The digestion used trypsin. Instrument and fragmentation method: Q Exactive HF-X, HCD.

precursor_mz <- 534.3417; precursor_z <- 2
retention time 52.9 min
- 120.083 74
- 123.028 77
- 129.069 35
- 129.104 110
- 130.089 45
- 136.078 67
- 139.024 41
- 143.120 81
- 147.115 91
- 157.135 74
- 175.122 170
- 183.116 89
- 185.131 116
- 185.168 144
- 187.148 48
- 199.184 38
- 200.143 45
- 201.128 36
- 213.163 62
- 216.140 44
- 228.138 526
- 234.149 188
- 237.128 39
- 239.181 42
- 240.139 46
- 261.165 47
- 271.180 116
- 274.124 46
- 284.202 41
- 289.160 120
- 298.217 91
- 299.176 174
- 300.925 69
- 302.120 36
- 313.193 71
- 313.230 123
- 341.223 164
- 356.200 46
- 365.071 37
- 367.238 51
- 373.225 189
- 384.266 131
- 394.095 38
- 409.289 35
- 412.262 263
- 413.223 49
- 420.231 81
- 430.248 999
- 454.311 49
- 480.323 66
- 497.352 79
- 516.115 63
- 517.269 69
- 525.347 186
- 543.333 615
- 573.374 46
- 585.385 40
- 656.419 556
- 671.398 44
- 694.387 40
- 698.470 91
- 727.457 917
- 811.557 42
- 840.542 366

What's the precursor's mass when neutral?
1066.669 Da, i.e. (m/z − 1.00728) × 2.

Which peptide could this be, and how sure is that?
AGVIALLGPTR, almost certain, 99%

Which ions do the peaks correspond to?
* 129.069 = b2
* 157.135 = internal IA-CO
* 175.122 = y1
* 185.131 = internal IA
* 185.168 = internal VI-CO
* 200.143 = a3
* 213.163 = internal VI
* 228.138 = b3
* 284.202 = internal VIA
* 298.217 = internal IAL
* 313.230 = a4
* 341.223 = b4
* 356.200 = y3-NH3
* 373.225 = y3
* 384.266 = a5
* 412.262 = b5
* 413.223 = y4-NH3
* 430.248 = y4
* 497.352 = a6
* 525.347 = b6
* 543.333 = y5
* 656.419 = y6
* 727.457 = y7
* 840.542 = y8

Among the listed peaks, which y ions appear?
y1, y3, y4, y5, y6, y7 and y8.

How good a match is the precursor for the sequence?
Error in ppm: +17.7 (calculated m/z 534.3322).

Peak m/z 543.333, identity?
The identity of the m/z 543.333 peak is y5: the last 5 residues (LGPTR), charge 1+.

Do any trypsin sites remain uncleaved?
No site was missed.